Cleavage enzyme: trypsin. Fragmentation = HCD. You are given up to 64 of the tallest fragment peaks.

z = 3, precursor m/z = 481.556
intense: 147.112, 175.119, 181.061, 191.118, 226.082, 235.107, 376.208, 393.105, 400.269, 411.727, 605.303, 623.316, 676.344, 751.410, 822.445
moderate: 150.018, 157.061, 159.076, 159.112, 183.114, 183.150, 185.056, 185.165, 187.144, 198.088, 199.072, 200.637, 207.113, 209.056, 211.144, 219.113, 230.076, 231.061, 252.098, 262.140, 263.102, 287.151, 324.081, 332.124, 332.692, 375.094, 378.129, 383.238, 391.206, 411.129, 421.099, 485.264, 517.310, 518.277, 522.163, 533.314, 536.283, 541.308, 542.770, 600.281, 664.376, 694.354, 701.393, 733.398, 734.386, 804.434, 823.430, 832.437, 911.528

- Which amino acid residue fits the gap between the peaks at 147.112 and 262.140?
  The match is aspartate (D): gap 115.028, residue mass 115.027.

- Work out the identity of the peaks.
  y1 +K (147.112), y2 +D (262.140), y4 +RV (517.310), y5 +F (664.376), y5(2+) (332.692), y6 +S (751.410), y6(2+) (376.208), y7 +A (822.445), y7(2+) (411.727), y8(2+) +F (485.264), y9(2+) +D (542.770), y10(2+) +D (600.281), y6-18 (733.398), y6-17 (734.386), y7-18 (804.434), b2-18 (226.082), int. DDF (378.129), int. SFR (391.206)

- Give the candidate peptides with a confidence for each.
  - ENDDFASFRVDK 99%

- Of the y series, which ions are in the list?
  y1, y2, y4, y5, y6, y7, y8, y9 and y10.

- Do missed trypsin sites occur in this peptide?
  1 missed: after R9.

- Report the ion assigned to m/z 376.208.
  mz=376.208; ion=y6(2+); description=the last 6 residues (SFRVDK), charge 2+